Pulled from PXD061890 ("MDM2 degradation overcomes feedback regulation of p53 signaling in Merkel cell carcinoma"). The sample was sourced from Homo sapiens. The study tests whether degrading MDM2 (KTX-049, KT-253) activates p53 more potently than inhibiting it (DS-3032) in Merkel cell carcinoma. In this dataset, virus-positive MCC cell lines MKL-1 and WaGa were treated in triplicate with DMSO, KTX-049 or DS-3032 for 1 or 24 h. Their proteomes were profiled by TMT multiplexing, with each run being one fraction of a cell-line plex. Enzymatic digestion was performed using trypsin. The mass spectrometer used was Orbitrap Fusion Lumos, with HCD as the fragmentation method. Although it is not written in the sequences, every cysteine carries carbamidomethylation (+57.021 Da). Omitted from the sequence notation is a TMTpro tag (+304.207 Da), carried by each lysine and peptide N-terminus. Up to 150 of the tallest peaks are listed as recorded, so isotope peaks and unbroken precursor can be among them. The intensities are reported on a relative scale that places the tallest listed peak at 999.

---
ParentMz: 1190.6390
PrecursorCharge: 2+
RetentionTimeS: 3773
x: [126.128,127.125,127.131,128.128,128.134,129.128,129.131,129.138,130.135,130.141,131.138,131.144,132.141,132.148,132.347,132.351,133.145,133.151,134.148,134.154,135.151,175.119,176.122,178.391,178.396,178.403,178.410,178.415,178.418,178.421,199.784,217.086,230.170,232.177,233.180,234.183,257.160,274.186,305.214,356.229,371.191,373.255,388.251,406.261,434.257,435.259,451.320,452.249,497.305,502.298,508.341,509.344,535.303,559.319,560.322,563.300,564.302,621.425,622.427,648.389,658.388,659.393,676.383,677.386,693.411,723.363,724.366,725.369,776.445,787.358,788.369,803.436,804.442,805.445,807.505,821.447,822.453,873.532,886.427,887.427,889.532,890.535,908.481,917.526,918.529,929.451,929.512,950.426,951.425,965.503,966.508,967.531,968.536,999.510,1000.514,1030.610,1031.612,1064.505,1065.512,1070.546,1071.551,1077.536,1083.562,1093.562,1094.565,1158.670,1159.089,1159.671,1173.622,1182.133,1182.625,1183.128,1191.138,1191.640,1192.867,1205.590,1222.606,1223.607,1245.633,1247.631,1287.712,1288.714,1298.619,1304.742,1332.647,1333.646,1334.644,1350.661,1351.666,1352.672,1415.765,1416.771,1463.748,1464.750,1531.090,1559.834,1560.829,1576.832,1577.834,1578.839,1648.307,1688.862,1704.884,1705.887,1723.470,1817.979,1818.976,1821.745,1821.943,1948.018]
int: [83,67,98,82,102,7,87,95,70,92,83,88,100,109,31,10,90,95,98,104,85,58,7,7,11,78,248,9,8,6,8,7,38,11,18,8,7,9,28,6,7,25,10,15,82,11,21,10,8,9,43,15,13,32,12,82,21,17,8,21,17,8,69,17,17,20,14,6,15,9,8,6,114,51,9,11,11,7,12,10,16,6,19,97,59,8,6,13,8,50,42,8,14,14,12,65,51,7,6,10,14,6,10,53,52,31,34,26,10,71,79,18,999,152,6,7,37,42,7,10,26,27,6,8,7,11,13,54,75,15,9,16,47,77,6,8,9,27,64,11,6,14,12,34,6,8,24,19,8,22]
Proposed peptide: EELQLLQEQGSYVGEVVR
Confidence in the match: 0.99
PTMs: only the fixed ones; Bonds covered: 17 of 17; Protein match: 26S proteasome regulatory subunit 8 (PSMC5, P62195); Protein positions: 61-78; Residues whose order the peaks leave open: none
Peak assignments: 126.128 [reporter] | 127.125 [reporter] | 127.131 [reporter] | 128.128 [reporter] | 128.134 [reporter] | 129.128 [reporter] | 129.131 [reporter] | 129.138 [reporter] | 130.135 [reporter] | 130.141 [reporter] | 131.138 [reporter] | 131.144 [reporter] | 132.141 [reporter] | 132.148 [reporter] | 133.145 [reporter] | 133.151 [reporter] | 134.148 [reporter] | 134.154 [reporter] | 135.151 [reporter] | 175.119 [y(1)] | 176.122 [y(1) isotope] | 257.160 [y(2)-NH3] | 274.186 [y(2)] | 305.214 [whole tag] | 356.229 [y(3)-NH3] | 371.191 [internal ELQ] | 373.255 [y(3)] | 406.261 [a(1)] | 434.257 [b(1)] | 435.259 [b(1) isotope] | 502.298 [y(4)] | 535.303 [a(2)] | 559.319 [y(5)] | 560.322 [y(5) isotope] | 563.300 [b(2)] | 564.302 [b(2) isotope] | 648.389 [a(3)] | 658.388 [y(6)] | 659.393 [y(6) isotope] | 676.383 [b(3)] | 677.386 [b(3) isotope] | 776.445 [a(4)] | 803.436 [y(7)-H2O] | 804.442 [b(4)] | 805.445 [b(4) isotope] | 821.447 [y(7)] | 822.453 [y(7) isotope] | 889.532 [a(5)] | 890.535 [a(5) isotope] | 908.481 [y(8)] | 917.526 [b(5)] | 918.529 [b(5) isotope] | 965.503 [y(9)] | 966.508 [y(9) isotope] | 1030.610 [b(6)] | 1031.612 [b(6) isotope] | 1093.562 [y(10)] | 1094.565 [y(10) isotope] | 1158.670 [b(7)] | 1159.671 [b(7) isotope] | 1182.133 [parent-NH3++] | 1182.625 [parent-NH3++ isotope] | 1183.128 [parent-NH3++ 2nd isotope] | 1222.606 [y(11)] | 1223.607 [y(11) isotope] | 1287.712 [b(8)] | 1288.714 [b(8) isotope] | 1332.647 [y(12)-H2O] | 1333.646 [y(12)-NH3] | 1334.644 [y(12)-NH3 isotope] | 1350.661 [y(12)] | 1351.666 [y(12) isotope] | 1352.672 [y(12) 2nd isotope] | 1415.765 [b(9)] | 1463.748 [y(13)] | 1464.750 [y(13) isotope] | 1559.834 [b(11)] | 1560.829 [b(11) isotope] | 1576.832 [y(14)] | 1704.884 [y(15)] | 1817.979 [y(16)] | 1821.943 [b(13)]